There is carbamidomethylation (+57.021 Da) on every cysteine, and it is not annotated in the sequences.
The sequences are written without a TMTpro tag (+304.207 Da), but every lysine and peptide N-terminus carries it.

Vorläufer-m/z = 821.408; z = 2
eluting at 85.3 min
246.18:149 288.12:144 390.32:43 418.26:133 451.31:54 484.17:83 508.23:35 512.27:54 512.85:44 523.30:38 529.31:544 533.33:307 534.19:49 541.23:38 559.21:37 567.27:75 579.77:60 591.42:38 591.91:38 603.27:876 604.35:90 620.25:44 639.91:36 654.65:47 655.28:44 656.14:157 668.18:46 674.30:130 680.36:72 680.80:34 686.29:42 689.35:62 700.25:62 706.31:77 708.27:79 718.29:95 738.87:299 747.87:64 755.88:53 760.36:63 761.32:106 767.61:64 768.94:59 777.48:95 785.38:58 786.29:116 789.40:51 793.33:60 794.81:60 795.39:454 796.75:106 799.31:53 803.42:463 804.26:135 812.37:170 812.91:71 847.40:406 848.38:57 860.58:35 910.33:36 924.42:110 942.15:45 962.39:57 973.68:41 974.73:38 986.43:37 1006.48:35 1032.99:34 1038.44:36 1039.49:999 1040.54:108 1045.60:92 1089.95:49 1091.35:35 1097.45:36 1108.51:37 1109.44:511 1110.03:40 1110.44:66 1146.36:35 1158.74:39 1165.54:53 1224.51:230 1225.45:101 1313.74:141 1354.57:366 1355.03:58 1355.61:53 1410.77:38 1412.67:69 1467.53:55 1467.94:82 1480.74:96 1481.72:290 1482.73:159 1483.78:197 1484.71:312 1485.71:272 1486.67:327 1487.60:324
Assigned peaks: 1039.49: b6, 603.27: y4, 1109.44: y8, 795.39: b4, 847.40: y6, 1354.57: b8, 533.33: b2, 1224.51: y9, 812.37: prec-H2O 2+, 288.12: y2, 418.26: b1, 924.42: b5, 1040.54: b6 iso1, 777.48: b4-H2O, 718.29: y5, 604.35: y4 iso1, 680.36: b3, 700.25: y5-H2O, 962.39: y7, 848.38: y6 iso1, 534.19: b2 iso1, 390.32: a1, 1091.35: y8-H2O
Possible peptides:
- IDFDEDWELR (0.99)
Elemental formula: C68[13C]7H109N15[15N]2O24
Intensity explained: 43%
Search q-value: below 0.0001
Neutral mass: 1640.801 Da

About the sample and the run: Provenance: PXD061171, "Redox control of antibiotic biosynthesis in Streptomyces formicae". This sample is of Streptomyces formicae origin. Sample conditions: material: whole-cell biomass; medium: SFM agar; time: 5 days growth. Cleaved with trypsin. Acquisition details: instrument Orbitrap Eclipse, fragmentation CID. The fragment scans are low resolution (about ±0.5 m/z).